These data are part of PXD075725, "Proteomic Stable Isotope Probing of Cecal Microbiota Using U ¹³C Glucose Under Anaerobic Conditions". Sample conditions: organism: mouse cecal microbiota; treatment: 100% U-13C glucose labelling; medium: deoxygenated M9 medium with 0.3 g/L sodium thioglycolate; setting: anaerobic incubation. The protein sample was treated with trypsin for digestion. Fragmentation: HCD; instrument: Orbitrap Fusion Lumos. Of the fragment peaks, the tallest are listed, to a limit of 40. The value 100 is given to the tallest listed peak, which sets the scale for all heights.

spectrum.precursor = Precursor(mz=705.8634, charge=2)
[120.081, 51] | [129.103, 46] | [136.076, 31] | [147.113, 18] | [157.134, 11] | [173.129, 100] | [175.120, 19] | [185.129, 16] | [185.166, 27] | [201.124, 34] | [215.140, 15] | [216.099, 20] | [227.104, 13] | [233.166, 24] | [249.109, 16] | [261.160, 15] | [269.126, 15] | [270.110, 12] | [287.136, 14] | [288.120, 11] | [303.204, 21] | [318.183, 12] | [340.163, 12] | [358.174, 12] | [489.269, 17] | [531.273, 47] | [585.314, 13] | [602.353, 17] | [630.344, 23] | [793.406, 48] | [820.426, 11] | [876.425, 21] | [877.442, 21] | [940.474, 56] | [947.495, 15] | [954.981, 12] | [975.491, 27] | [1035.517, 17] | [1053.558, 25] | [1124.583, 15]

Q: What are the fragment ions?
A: y1 +R = 175.120, y4 +PVC(cam) = 531.273, y5 +V = 630.344, y6 +Y = 793.406, y7 +F = 940.474, y8 +L = 1053.558, b4 = 287.136, b5 +A = 358.174, b4-H2O = 269.126, b5-H2O = 340.163, SAG internal = 216.099, F immonium = 120.081, Y immonium = 136.076

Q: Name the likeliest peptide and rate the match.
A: ASAGALFYVPVC(cam)R
Confidence: high